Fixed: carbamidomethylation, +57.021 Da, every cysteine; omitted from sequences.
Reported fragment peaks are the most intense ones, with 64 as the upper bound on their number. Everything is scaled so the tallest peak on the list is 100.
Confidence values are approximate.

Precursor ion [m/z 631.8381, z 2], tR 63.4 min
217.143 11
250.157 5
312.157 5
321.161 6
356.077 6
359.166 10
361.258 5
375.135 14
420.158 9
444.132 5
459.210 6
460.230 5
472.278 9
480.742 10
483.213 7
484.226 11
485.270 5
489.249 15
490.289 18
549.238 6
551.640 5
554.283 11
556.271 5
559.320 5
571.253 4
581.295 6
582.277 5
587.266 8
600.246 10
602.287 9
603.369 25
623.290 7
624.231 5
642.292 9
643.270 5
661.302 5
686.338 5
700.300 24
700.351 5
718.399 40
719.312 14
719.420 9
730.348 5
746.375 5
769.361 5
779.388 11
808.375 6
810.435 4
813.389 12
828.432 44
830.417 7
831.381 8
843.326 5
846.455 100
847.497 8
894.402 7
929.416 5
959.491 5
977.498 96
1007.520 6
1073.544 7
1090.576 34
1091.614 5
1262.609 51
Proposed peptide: TAIMQDIETLK (0.99)
PTMs: none | Precursor mass error: +2.3 ppm | Share of listed intensity explained: 53% | From protein: Apolipoprotein A-Ib (apoa1b, A0A8C9ZIM2) | Residues: 102-112 | Observed mass: 1261.662 Da
Ions assigned:
  490.289 y4
  603.369 y5
  718.399 y6
  846.455 y7
  977.498 y8
  489.249 y8++
  1090.576 y9
  472.278 y4-H2O
  828.432 y7-H2O
  959.491 y8-H2O
  480.742 y8-NH3++
  1073.544 y9-NH3
  642.292 b6-H2O
  643.270 b6-NH3
  375.135 internal MQD
  459.210 internal DIET

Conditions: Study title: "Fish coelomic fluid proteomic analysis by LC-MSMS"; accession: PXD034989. Protein cleavage by trypsin. The mass spectrometer used for acquisition was timsTOF Pro.